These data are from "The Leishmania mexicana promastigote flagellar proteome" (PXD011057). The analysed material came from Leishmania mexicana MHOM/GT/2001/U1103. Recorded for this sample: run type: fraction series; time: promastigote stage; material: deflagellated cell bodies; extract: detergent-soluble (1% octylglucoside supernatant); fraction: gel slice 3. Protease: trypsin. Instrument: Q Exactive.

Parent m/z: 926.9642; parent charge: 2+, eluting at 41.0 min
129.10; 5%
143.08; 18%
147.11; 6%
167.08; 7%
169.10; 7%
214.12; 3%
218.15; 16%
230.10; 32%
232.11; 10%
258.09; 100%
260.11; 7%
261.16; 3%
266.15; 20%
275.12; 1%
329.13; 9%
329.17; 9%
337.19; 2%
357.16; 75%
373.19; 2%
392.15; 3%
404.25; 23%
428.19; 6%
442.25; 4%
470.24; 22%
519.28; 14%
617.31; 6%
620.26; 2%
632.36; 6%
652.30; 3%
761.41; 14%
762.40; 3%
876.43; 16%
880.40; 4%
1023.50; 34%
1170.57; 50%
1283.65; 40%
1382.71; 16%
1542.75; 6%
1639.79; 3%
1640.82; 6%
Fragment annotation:
147.11: y1+
218.15: y2+
404.25: y4+
519.28: y5+
632.36: y6+
761.41: y7+
876.43: y8+
1023.50: y9+
1170.57: y10+
1283.65: y11+
1382.71: y12+
1542.75: y13+
1639.79: y14+
143.08: b2+
214.12: b3+
129.10: y1-H2O+
169.10: int(AP)
230.10: int(PC[Carbamidomethyl]-CO)
232.11: int(C[Carbamidomethyl]V-CO)
258.09: int(PC[Carbamidomethyl])
260.11: int(C[Carbamidomethyl]V)
261.16: int(LF)
329.13: int(APC[Carbamidomethyl])
357.16: int(PC[Carbamidomethyl]V)
373.19: int(C[Carbamidomethyl]VL)
392.15: int(FDE)
470.24: int(PC[Carbamidomethyl]VL)
617.31: int(PC[Carbamidomethyl]VLF)
Peptide: AAAPC[Carbamidomethyl]VLFFDELDSVAK - 99%
Modified residues: carbamidomethylation on C5
Calculated mass: 1851.9077 Da
Error: +3.3 ppm
Bonds covered: 14 of 16
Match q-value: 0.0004
From protein: Transitional endoplasmic reticulum ATPase,putative (LMXM_36_1370, E9ASQ6)
Measured neutral mass: 1851.914 Da